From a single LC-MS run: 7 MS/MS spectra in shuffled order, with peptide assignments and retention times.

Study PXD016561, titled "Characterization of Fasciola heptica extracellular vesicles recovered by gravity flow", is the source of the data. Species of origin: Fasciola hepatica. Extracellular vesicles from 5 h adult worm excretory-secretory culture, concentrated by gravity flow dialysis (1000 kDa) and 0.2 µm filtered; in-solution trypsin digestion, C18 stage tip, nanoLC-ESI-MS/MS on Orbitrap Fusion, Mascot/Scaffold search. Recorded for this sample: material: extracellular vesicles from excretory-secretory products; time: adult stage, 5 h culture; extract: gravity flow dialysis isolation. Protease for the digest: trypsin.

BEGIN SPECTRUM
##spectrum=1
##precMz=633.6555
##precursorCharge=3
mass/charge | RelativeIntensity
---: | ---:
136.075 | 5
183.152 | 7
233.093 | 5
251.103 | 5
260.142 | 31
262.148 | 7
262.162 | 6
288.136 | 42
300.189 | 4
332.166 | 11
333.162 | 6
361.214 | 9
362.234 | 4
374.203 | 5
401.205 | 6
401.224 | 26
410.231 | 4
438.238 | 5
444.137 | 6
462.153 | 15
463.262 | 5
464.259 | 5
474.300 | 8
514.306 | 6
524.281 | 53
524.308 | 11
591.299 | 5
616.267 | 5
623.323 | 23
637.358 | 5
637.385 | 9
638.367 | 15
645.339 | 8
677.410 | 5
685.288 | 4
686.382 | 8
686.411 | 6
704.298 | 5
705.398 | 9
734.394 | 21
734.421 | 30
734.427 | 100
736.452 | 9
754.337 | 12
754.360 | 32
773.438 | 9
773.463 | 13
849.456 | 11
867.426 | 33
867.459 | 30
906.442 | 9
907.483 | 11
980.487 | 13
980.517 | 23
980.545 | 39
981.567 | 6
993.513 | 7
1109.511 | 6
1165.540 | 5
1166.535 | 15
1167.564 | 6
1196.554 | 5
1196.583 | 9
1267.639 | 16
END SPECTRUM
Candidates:
  YSVLAGLSDSGDPIYVSR (near certain, 99%)
Assigned peaks:
m/z 136.075: imm. Y
m/z 233.093: b2-H2O
m/z 251.103: b2
m/z 262.148: y2
m/z 332.166: b3-H2O
m/z 361.214: y3
m/z 463.262: b4
m/z 524.281: y4
m/z 637.358: y5
m/z 686.382: b7-H2O
m/z 734.421: y6
m/z 849.456: y7
m/z 906.442: b9
m/z 993.513: y9
m/z 1165.540: b12
Looks chimeric with: TWILMGQGFSK [z=2] - b2 288.136, y4 438.238, b4 514.306, b5 645.339, y7 754.360
Eluted at 110.7 min

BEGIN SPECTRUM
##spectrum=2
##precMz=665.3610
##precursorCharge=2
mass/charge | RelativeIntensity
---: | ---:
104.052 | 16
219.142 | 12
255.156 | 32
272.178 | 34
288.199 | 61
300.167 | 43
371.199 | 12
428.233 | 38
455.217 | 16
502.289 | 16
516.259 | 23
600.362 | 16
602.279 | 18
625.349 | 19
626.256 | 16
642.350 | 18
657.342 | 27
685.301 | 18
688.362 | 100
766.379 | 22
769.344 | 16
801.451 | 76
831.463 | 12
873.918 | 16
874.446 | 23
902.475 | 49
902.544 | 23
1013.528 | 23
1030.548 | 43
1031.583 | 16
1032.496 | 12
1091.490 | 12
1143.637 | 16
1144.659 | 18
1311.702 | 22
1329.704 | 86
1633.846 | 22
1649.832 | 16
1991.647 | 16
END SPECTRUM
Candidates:
  WLQTLGEVDIR (near certain, 99%)
Assigned peaks:
m/z 272.178: a2
m/z 288.199: y2
m/z 300.167: b2
m/z 428.233: b3
m/z 502.289: y4
m/z 642.350: b5
m/z 688.362: y6
m/z 801.451: y7
m/z 1013.528: y9-NH3
m/z 1030.548: y9
m/z 1143.637: y10
m/z 1329.704: p
Eluted at 102.8 min

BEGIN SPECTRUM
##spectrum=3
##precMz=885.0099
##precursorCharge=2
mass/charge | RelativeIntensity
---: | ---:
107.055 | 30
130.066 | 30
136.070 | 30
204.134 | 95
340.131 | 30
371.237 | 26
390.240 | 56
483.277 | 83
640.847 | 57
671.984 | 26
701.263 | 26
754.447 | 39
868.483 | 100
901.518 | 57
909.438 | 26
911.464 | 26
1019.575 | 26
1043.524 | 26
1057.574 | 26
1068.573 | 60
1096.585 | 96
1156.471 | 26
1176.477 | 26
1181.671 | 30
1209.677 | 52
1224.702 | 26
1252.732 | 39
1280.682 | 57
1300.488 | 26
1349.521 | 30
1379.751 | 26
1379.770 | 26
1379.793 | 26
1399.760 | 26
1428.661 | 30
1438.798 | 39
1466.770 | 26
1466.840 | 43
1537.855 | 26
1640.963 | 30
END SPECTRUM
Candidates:
  RLVGTNINPMIAVSVGK (near certain, 99%)
Assigned peaks:
m/z 204.134: y2
m/z 390.240: y4
m/z 483.277: b9++
m/z 754.447: b7
m/z 868.483: b8
m/z 901.518: y9
m/z 1096.585: b10
m/z 1209.677: b11
m/z 1379.793: b13
m/z 1466.840: b14
Eluted at 90.7 min

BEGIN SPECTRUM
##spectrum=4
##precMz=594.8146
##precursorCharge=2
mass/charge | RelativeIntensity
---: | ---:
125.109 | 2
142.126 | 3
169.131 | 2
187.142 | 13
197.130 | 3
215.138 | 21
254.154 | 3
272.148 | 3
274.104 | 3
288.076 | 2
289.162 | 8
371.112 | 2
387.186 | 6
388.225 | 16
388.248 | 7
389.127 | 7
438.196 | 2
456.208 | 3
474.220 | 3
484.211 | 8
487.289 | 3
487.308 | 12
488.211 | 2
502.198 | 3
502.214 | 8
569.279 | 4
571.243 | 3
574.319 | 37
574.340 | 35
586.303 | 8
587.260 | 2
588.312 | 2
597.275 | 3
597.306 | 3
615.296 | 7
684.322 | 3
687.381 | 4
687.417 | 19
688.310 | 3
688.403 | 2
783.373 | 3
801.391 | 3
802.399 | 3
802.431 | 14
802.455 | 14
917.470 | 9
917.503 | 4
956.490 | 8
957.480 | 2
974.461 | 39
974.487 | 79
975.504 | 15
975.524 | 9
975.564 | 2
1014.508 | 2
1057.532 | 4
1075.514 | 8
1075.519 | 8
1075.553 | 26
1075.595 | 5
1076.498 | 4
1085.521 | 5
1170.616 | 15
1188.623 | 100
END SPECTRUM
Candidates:
  LTGDDLSVVNR (near certain, 99%)
Assigned peaks:
m/z 187.142: a2
m/z 197.130: b2-H2O
m/z 215.138: b2
m/z 254.154: b3-H2O
m/z 274.104: internal TGD
m/z 289.162: y2
m/z 387.186: b4
m/z 388.225: y3
m/z 389.127: internal TGDD
m/z 474.220: a5
m/z 484.211: b5-H2O
m/z 487.308: y4
m/z 502.214: b5
m/z 574.340: y5
m/z 586.303: p-NH3++
m/z 615.296: b6
m/z 684.322: b7-H2O
m/z 687.417: y6
m/z 783.373: b8-H2O
m/z 801.391: b8
m/z 802.399: b8 isotope
m/z 802.431: y7
m/z 917.470: y8
m/z 956.490: y9-H2O
m/z 957.480: y9-NH3
m/z 974.487: y9
m/z 1014.508: b10
m/z 1057.532: y10-H2O
m/z 1075.553: y10
m/z 1188.623: p
Eluted at 52.0 min

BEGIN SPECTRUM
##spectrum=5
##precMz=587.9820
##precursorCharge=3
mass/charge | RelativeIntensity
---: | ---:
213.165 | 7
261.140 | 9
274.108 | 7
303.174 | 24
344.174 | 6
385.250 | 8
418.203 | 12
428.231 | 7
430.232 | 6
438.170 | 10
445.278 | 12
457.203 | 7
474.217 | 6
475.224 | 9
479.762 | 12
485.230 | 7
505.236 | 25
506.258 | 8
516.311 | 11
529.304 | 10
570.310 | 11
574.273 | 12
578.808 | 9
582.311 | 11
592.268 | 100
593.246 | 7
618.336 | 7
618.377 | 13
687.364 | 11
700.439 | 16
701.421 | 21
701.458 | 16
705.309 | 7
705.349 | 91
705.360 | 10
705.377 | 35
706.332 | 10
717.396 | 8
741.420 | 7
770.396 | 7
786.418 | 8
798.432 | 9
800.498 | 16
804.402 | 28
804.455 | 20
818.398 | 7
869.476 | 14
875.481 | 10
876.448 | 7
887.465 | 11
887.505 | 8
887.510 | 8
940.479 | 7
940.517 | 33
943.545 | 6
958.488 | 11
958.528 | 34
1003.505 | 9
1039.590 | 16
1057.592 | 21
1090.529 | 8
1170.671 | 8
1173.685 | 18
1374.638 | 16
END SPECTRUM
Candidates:
  VATLSSLSGAAVLSSDQR (near certain, 99%)
Assigned peaks:
m/z 303.174: y2
m/z 344.174: y6-H2O++
m/z 385.250: b4
m/z 418.203: y3
m/z 505.236: y4
m/z 582.311: p-NH3+++
m/z 592.268: y5
m/z 705.349: y6
m/z 741.420: b8-H2O
m/z 786.418: y7-H2O
m/z 798.432: b9-H2O
m/z 869.476: b10-H2O
m/z 940.517: b11-H2O
m/z 958.528: b11
m/z 1003.505: y10
m/z 1039.590: b12-H2O
m/z 1057.592: b12
m/z 1090.529: y11
m/z 1170.671: b13
Eluted at 88.8 min

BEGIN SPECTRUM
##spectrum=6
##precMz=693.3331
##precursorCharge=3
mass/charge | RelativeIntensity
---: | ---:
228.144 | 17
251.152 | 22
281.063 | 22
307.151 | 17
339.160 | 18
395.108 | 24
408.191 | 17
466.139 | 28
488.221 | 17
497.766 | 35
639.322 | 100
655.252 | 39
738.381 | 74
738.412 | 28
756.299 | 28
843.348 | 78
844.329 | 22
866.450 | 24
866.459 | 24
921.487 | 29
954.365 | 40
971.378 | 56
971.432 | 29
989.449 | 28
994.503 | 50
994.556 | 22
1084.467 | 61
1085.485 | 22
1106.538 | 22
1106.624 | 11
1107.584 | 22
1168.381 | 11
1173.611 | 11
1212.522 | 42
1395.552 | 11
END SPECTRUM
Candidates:
  HLSPGFVQQIQSTC(+57.02)STC(+57.02)K (near certain, 99%)
Assigned peaks:
m/z 251.152: b2
m/z 408.191: y3
m/z 497.766: b9++
m/z 639.322: b6
m/z 655.252: y5
m/z 738.381: b7
m/z 756.299: y6
m/z 843.348: y7
m/z 866.450: b8
m/z 954.365: y8-NH3
m/z 971.378: y8
m/z 994.503: b9
m/z 1084.467: y9
m/z 1107.584: b10
m/z 1212.522: y10
Eluted at 61.6 min

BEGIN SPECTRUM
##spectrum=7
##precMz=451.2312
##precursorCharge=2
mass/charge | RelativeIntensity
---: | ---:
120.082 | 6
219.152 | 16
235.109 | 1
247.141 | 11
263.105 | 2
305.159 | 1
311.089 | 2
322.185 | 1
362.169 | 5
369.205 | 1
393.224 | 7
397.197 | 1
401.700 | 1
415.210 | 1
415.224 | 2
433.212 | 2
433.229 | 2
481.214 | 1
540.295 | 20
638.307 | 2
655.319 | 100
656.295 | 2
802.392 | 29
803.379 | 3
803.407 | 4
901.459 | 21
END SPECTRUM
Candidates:
  VFDFAFR (near certain, 99%)
Assigned peaks:
m/z 120.082: imm. F
m/z 219.152: a2
m/z 235.109: internal FD-CO
m/z 247.141: b2
m/z 263.105: internal FD
m/z 305.159: y2-NH3
m/z 322.185: y2
m/z 362.169: b3
m/z 393.224: y3
m/z 401.700: y6++
m/z 540.295: y4
m/z 655.319: y5
m/z 802.392: y6
m/z 901.459: p
Eluted at 103.3 min